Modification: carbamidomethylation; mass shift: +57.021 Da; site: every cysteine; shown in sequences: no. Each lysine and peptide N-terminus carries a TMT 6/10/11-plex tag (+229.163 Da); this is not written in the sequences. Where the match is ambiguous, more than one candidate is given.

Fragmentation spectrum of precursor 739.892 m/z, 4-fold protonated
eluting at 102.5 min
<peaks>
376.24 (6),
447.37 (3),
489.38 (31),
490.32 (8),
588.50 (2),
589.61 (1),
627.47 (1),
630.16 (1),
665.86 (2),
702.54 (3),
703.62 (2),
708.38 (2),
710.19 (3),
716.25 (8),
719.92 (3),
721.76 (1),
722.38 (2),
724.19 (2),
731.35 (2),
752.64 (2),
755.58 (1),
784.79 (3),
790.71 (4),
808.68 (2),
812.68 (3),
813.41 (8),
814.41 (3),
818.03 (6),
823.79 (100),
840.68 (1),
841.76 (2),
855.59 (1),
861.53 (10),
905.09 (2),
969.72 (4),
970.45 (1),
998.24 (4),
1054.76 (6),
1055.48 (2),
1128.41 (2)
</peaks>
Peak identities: 376.24: y(1) +K | 489.38: y(2) +L | 702.54: y(4) +NV | 716.25: b(2) +EK | 813.41: b(3) +P | 861.53: b(11)^2 | 905.09: b(12)^2 +S | 969.72: b(13)^2 +E | 998.24: b(14)^2 +G | 1054.76: b(15)^2 +L | 490.32: y(2) iso1 | 814.41: b(3) iso1
Candidate peptides:
* EKPSYDTETDPSEGLM[+15.9949]NVLK [firm]
Formula: C120[13C]12H213N26[15N]3O44S
Theoretical neutral mass: 2955.5356 Da
Intensity explained: 37%
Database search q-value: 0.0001
Order not shown by the fragments: E1-K2, S4-P11, N17-V18

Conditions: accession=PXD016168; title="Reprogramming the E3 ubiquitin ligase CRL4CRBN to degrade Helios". Organism: Homo sapiens. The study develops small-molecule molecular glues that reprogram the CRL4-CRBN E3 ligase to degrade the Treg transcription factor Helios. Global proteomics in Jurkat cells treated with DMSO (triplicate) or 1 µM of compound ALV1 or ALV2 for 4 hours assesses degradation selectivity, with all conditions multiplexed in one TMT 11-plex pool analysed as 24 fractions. Recorded for this sample: run type: fraction series; strain: Jurkat; material: cells; health: T-cell acute lymphoblastic leukemia cell line; time: 4 hours; tmt channels: vehicle (DMSO) x3, ALV1 1 µM, ALV2 1 µM; fraction: 6. Proteins were cut into peptides with trypsin. For these measurements the instrument was Orbitrap Fusion Lumos and fragmentation was done by CID. Fragment m/z values are accurate only to about 0.5.